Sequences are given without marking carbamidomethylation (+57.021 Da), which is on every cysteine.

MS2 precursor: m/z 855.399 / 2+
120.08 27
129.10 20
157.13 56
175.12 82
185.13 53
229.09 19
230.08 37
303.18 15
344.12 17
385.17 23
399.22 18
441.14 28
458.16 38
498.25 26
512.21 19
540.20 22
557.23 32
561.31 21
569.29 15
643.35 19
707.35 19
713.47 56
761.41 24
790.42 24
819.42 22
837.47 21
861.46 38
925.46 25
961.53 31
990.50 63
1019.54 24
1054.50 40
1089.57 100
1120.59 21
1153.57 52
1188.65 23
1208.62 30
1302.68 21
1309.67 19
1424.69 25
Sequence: NDNNVVEAFSM(+15.99)AVQR (99%)
Modifications: oxidation on M11
Intensity explained: 58%
Bond coverage: 9 of 14
Marked peaks: 175.12 [y1] | 303.18 [y2] | 707.35 [y6] | 925.46 [y8] | 1054.50 [y9] | 1153.57 [y10] | 230.08 [b2] | 344.12 [b3] | 458.16 [b4] | 557.23 [b5] | 643.35 [y6-CH4SO] | 790.42 [y7-CH4SO] | 861.46 [y8-CH4SO] | 990.50 [y9-CH4SO] | 1089.57 [y10-CH4SO] | 1188.65 [y11-CH4SO] | 1302.68 [y12-CH4SO] | 441.14 [b4-NH3] | 540.20 [b5-NH3] | 399.22 [internal-VVEA] | 120.08 [imm F]

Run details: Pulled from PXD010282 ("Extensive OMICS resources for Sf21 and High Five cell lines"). The study covers Spodoptera frugiperda and Trichoplusia ni. Sample details: strain: Sf21; material: cells; extract: tryptic peptides, high pH reversed-phase prefractionated; method: MaxQuant Andromeda peak list, HCD FTMS. Digest: trypsin. The peak lists were processed by MaxQuant, which moves fragments of known charge to their 1+ m/z.